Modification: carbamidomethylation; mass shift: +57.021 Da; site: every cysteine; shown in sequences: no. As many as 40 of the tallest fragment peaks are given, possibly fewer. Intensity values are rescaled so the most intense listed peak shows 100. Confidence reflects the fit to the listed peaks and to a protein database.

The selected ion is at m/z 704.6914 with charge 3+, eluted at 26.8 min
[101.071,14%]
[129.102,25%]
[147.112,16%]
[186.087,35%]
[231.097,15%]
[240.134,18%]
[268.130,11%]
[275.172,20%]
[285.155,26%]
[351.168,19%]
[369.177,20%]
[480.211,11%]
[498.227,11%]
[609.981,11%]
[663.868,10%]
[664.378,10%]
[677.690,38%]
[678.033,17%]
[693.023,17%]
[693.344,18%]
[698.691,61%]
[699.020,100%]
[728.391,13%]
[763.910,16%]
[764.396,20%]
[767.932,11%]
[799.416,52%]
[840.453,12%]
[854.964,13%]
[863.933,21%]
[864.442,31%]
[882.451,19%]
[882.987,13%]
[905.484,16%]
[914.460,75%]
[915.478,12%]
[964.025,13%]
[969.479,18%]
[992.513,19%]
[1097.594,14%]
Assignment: QGVTEAAEKTKEGVM(+15.99)YVGAK [firm, 99%]
Explained intensity: 68%
Source protein: Gamma-synuclein (SNCG, O76070)
Order not shown by the fragments: T10-K11, E12-V17, G18-A19
Fragment annotation: 147.112 = y1, 275.172 = y3, 969.479 = y9, 663.868 = y12++, 728.391 = y13++, 763.910 = y14++, 799.416 = y15++, 863.933 = y16++, 609.981 = y17+++, 992.513 = y19++, 186.087 = b2, 285.155 = b3, 914.460 = b9, 129.102 = y1-H2O, 268.130 = b3-NH3, 369.177 = b4-NH3, 498.227 = b5-NH3, 101.071 = a1, 698.691 = precursor-H2O+++, 699.020 = precursor-NH3+++, 231.097 = internal TE, 864.442 = y16++ 13C

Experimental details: The sample is from Homo sapiens. The peptides come from proteins digested with trypsin. Fragmentation | HCD.